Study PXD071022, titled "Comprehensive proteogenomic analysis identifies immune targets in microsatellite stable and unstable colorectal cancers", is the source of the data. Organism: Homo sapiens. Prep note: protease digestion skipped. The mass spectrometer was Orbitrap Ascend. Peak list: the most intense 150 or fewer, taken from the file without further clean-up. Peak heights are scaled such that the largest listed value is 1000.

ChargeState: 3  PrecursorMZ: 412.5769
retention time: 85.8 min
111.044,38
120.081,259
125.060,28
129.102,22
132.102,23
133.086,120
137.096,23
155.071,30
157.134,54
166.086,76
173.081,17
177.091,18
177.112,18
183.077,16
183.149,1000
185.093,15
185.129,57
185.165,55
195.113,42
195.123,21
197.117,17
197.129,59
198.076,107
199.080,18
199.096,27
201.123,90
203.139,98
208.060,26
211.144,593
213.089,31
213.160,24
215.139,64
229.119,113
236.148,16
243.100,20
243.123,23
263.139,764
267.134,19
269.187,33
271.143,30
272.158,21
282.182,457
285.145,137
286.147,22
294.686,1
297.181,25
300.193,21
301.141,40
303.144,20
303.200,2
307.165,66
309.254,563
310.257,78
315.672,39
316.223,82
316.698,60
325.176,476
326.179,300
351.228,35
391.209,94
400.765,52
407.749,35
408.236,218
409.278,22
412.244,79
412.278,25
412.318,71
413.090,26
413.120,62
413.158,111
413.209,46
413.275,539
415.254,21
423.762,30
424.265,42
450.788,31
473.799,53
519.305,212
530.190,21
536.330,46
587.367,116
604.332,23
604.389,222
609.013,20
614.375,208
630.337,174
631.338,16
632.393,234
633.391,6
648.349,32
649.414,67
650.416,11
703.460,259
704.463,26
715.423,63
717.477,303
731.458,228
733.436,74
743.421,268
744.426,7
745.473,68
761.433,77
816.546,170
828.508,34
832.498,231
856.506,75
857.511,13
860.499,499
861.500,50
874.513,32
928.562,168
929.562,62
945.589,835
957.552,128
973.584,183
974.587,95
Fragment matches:
166.086 → y1
263.139 → y2
604.332 → y5
391.209 → b3
519.305 → b4
632.393 → b5
316.698 → b5++
731.458 → b6
860.499 → b7
973.584 → b8
303.144 → b2-NH3
614.375 → b5-H2O
604.389 → a5
703.460 → a6
945.589 → a8
120.081 → Imm-F
633.391 → b5 M+1
704.463 → a6 M+1
861.500 → b7 M+1
974.587 → b8 M+1
Peptide: RYAKIVEIPF
Confidence: 0.99
Other candidates: none found
Precursor mass error: +1.2 ppm | Intensity explained: 32% | Bond coverage: 7 of 9 | Protein match: Sodium/potassium-transporting ATPase subunit alpha-1 (ATP1A1, P05023) | Residues: 473-482 | Precursor neutral mass: 1234.709 Da | Residues whose order the peaks leave open: R1-A3